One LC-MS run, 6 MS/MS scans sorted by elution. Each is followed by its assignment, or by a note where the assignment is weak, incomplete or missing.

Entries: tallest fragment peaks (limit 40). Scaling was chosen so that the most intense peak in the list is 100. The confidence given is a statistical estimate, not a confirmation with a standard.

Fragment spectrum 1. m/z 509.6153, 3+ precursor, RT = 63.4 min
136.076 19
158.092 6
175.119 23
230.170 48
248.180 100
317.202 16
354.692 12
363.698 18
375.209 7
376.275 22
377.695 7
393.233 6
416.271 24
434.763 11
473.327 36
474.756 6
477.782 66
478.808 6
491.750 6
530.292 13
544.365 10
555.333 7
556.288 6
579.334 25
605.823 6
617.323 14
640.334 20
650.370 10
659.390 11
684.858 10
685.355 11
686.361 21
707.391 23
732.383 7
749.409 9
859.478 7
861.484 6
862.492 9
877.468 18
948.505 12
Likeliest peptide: (+229.16)-YWLGAYQLQR
Confidence in the match: 0.80
Other contenders: none in contention
Annotation:
136.076  imm Y
158.092  y_1-NH3
175.119  y_1
230.170  tag ion
393.233  b_1
707.391  y_5
749.409  b_4

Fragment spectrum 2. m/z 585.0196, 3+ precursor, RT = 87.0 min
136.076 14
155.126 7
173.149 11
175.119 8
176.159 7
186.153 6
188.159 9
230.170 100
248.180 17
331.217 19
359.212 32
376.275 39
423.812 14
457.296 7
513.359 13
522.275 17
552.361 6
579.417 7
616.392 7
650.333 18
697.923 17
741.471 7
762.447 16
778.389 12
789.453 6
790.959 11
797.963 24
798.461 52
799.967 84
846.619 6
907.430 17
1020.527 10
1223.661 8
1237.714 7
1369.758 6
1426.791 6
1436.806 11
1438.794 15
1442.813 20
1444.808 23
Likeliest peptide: (+229.16)-EYQQELK(+229.16)K(+229.16)
Confidence in the match: 0.99
Other contenders: none in contention
Theoretical neutral mass: 1752.0390 Da
Bond coverage: 7 of 7
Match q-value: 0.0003
Protein's organism: Homo sapiens
Annotation:
136.076  imm Y
230.170  tag ion
331.217  a_1
359.212  b_1
376.275  y_1
423.812  y_3(2+)
522.275  b_2
552.361  y_5(2+)
616.392  y_6(2+)
650.333  b_3
697.923  y_7(2+)
778.389  b_4
846.619  y_3
907.430  b_5
1020.527  b_6

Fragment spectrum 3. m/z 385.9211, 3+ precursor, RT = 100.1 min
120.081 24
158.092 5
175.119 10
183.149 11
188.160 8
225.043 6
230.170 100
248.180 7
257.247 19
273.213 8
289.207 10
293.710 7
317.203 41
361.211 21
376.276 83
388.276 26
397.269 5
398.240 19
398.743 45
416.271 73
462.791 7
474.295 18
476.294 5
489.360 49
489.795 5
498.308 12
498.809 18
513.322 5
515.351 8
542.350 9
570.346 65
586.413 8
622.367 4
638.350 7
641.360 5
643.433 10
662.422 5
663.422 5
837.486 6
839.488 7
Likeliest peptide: (+229.16)-SVPGPLK(+229.16)
Confidence in the match: 0.99
Other contenders: none in contention
Theoretical neutral mass: 1154.7429 Da
Bond coverage: 6 of 6
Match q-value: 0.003
Protein's organism: Homo sapiens
Annotation:
230.170  tag ion
289.207  a_1
293.710  y_3(2+)
317.203  b_1
376.276  y_1
388.276  a_2
416.271  b_2
489.360  y_2
513.322  b_3
542.350  a_4
570.346  b_4
586.413  y_3
643.433  y_4

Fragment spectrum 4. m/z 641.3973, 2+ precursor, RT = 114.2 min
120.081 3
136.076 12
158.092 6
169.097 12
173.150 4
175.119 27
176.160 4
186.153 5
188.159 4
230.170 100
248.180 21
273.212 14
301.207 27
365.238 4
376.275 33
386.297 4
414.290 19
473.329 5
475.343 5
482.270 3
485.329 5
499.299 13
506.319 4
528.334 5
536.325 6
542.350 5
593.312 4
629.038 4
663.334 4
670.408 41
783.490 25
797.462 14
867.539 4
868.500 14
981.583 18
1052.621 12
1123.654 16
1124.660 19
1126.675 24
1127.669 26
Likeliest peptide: (+229.16)-ALAGQLPAVGR
Confidence in the match: 0.99
Other contenders: none in contention
Theoretical neutral mass: 1280.7768 Da
Bond coverage: 7 of 10
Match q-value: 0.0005
Protein's organism: Homo sapiens
Annotation:
158.092  y_1-NH3
169.097  int PA
175.119  y_1
230.170  tag ion
273.212  a_1
301.207  b_1
386.297  a_2
414.290  b_2
482.270  y_5-NH3
485.329  b_3
499.299  y_5
542.350  b_4
670.408  b_5
783.490  b_6
797.462  y_8
868.500  y_9
981.583  y_10

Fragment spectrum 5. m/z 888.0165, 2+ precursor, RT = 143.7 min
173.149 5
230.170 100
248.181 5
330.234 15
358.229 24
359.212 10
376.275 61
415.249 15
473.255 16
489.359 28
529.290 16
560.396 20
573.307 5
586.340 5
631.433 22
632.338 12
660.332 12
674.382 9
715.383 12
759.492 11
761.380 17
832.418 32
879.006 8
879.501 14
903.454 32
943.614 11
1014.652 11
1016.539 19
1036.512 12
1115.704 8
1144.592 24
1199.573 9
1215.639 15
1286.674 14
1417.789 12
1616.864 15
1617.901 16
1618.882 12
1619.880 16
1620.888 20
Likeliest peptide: (+229.16)-QGNMTAALQAALK(+229.16)
Confidence in the match: 0.99
Other contenders: none in contention
Theoretical neutral mass: 1774.0177 Da
Bond coverage: 12 of 12
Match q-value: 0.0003
Protein's organism: Homo sapiens
Annotation:
230.170  tag ion
330.234  a_1
358.229  b_1
376.275  y_1
415.249  b_2
489.359  y_2
529.290  b_3
560.396  y_3
631.433  y_4
632.338  a_4
660.332  b_4
759.492  y_5
761.380  b_5
832.418  b_6
879.006  parent-H2O(2+)
879.501  parent-NH3(2+)
903.454  b_7
943.614  y_7
1014.652  y_8
1016.539  b_8
1115.704  y_9
1144.592  b_9
1215.639  b_10
1286.674  b_11
1417.789  y_12

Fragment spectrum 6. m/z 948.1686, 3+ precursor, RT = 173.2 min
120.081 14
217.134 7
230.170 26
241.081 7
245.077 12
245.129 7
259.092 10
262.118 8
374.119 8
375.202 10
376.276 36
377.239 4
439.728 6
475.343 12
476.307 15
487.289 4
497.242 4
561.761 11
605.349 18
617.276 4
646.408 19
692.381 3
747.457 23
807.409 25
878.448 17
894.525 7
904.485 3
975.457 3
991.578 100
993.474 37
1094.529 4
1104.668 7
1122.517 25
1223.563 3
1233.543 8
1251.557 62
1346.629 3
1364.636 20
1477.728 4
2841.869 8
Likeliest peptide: (+229.16)-FVESDADEELLFNIPFTGNVK(+229.16)
Confidence in the match: 0.99
Other contenders: none in contention
Theoretical neutral mass: 2841.4842 Da
Bond coverage: 18 of 20
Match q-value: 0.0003
Protein's organism: Homo sapiens
Annotation:
120.081  imm F
217.134  int PF-CO
230.170  tag ion
241.081  int EE-H2O
245.077  int DE
245.129  int PF
259.092  int EE
262.118  int FN
374.119  int DEE
375.202  int LFN
376.276  y_1
377.239  b_1
475.343  y_2
476.307  b_2
487.289  y_7-H2O(2+)
605.349  b_3
646.408  y_4
692.381  b_4
747.457  y_5
807.409  b_5
878.448  b_6
894.525  y_6
975.457  b_7-H2O
991.578  y_7
993.474  b_7
1104.668  y_8
1122.517  b_8
1223.563  a_9
1233.543  b_9-H2O
1251.557  b_9
1346.629  b_10-H2O
1364.636  b_10
1477.728  b_11

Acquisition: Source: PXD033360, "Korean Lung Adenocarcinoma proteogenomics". Organism of origin: Homo sapiens. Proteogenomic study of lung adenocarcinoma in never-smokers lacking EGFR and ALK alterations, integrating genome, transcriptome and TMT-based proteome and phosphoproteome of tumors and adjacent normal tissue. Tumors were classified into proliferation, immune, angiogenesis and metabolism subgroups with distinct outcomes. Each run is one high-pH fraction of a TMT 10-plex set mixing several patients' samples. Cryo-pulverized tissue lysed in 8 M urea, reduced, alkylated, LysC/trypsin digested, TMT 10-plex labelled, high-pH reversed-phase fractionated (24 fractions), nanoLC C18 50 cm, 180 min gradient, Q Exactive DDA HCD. Conditions of this sample: material: lung tissue; clinical group: never-smoker lung adenocarcinoma without EGFR or ALK alteration; extract: tryptic peptides, high-pH reversed-phase fraction, global proteome; fraction: 12. The peptides come from proteins digested with trypsin. The mass spectrometer used was Q Exactive, with HCD as the fragmentation method.